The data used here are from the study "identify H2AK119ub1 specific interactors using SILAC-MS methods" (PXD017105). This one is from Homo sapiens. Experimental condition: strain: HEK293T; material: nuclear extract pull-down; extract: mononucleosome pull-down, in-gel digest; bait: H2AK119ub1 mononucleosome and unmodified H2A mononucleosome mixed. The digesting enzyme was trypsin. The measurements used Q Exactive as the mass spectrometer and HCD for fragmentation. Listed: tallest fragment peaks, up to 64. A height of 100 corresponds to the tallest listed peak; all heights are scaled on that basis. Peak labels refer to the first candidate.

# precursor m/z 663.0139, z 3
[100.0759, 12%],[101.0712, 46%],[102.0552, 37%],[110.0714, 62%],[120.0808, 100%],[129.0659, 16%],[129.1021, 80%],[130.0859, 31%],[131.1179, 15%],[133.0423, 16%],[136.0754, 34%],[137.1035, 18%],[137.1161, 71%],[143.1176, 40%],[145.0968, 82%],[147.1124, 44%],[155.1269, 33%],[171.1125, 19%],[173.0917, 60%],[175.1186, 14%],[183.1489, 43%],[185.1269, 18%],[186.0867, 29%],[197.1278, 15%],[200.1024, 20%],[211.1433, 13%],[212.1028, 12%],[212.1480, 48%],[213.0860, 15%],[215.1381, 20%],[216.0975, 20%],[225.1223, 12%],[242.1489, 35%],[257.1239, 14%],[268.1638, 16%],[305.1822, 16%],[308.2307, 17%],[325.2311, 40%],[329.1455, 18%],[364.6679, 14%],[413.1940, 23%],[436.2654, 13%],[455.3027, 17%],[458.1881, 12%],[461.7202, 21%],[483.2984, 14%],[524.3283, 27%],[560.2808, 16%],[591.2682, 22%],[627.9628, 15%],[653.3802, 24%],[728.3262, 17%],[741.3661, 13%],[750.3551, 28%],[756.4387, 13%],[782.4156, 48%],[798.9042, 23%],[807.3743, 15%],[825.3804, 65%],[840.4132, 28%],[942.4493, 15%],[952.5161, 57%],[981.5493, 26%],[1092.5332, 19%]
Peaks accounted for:
imm(Q)	101.0712
imm(E)	102.0552
y1-H2O	137.1161
a2	145.0968
y1	155.1269
b2	173.0917
b3-H2O	212.1028
y2	212.1480
internal AGQ	257.1239
internal PLG	268.1638
y3	325.2311
internal EAQ	329.1455
b8^2	413.1940
y4-NH3	436.2654
internal EEAQ	458.1881
b9^2	461.7202
y5	524.3283
y7	782.4156
b8-H2O	807.3743
b8	825.3804
y9	952.5161
b11	1092.5332
Plausible peptides: {"TAGQK[+8.0142]DSEPLGIEEAQIGK[+8.0142]": "very high"}
Mods: a heavy SILAC label on K5 and a heavy SILAC label on K19; Precursor mass error: -2.1 ppm; Share of listed intensity explained: 42%; Cleavages seen: 10 of 18; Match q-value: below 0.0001; Protein: DNA-directed RNA polymerase I subunit RPA1 (POLR1A, O95602); Location: 234-252; Protein's organism: Homo sapiens; Precursor neutral mass: 1986.020 Da; Stretches of unproven order: T1-A2, G3-E8, A15-Q16